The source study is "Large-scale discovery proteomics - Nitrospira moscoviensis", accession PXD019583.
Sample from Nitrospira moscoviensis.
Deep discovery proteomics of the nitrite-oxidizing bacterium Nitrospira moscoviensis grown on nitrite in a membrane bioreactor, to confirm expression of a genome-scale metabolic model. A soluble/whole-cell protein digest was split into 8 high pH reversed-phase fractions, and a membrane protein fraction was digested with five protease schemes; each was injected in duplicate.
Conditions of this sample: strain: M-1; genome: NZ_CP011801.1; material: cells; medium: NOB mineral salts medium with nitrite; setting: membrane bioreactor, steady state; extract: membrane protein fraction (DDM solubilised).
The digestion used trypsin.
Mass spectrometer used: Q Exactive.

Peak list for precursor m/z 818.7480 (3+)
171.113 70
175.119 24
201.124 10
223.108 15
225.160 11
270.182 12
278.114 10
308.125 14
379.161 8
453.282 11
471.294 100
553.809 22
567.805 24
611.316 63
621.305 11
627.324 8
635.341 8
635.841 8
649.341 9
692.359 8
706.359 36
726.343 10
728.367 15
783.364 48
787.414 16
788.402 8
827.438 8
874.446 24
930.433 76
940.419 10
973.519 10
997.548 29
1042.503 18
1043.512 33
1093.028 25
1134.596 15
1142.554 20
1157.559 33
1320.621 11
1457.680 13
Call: VAVTGGIRQDHYNIFGDATTYR (0.99)
Calculated monoisotopic mass: 2453.2088 Da
Bond coverage: 12 of 21
Protein: Putative Vitamin B12 transporter BtuB (NITMOv2_1830, A0A0K2GBC1)
Position in protein: 413-434
Organism: Nitrospira moscoviensis
Order taken from the database: V1-A2, G5-D10, A18-Y21
Peaks accounted for: 171.113 b2 | 175.119 y1 | 201.124 VT internal | 270.182 b3 | 278.114 YN internal | 567.805 b11++ | 611.316 y5 | 649.341 b12++ | 706.359 b13++ | 726.343 y6 | 783.364 y7 | 930.433 y8 | 997.548 b10 | 1042.503 y18++ | 1043.512 y9 | 1093.028 y19++ | 1134.596 b11 | 1142.554 y20++ | 1157.559 y10 | 1320.621 y11 | 1457.680 y12